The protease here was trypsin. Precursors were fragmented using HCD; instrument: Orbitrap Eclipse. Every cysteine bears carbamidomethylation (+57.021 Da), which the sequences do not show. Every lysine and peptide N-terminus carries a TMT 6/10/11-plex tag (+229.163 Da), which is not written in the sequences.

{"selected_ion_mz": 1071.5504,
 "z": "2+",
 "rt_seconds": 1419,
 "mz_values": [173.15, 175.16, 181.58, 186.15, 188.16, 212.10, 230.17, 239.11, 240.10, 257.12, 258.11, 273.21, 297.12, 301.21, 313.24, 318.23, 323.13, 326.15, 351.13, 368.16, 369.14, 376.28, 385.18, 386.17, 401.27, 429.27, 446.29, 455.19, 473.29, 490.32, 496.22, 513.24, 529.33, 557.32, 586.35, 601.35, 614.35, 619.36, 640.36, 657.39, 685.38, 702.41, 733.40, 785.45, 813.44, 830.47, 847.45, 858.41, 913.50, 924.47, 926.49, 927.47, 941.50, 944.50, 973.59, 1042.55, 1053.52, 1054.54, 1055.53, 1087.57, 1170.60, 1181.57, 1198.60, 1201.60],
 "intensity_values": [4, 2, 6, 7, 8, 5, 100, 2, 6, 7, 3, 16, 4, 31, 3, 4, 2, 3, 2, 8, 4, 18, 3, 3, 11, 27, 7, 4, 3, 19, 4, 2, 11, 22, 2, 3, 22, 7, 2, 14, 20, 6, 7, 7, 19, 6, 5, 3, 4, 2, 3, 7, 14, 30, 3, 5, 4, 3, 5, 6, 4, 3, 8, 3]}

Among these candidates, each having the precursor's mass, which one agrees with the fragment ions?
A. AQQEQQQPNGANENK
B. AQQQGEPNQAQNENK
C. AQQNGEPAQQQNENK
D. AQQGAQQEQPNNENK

Candidate D: AQQGAQQEQPNNENK. Match counts for b and y ions: 7 for A, 8 for B, 7 for C and 15 for D.

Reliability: 99%
Annotation: int. PN (212.10), whole tag (230.17), int. QE-H2O (240.10), int. QQ (257.12), int. QE (258.11), a(1) (273.21), b(1) (301.21), int. PNN (326.15), int. QQE-H2O (368.16), y(1) (376.28), int. QQGA (385.18), int. QQE (386.17), a(2) (401.27), b(2) (429.27), int. PNNE (455.19), y(2)-NH3 (473.29), y(2) (490.32), a(3) (529.33), b(3) (557.32), a(4) (586.35), y(3)-H2O (601.35), b(4) (614.35), y(3) (619.36), a(5) (657.39), b(5) (685.38), y(4) (733.40), a(6) (785.45), b(6) (813.44), y(5) (847.45), a(7) (913.50), b(7)-NH3 (924.47), y(6)-H2O (926.49), y(6)-NH3 (927.47), b(7) (941.50), y(6) (944.50), b(8)-NH3 (1053.52), y(7)-H2O (1054.54), y(7)-NH3 (1055.53), a(9) (1170.60), b(9)-NH3 (1181.57), b(9) (1198.60), y(8) (1201.60)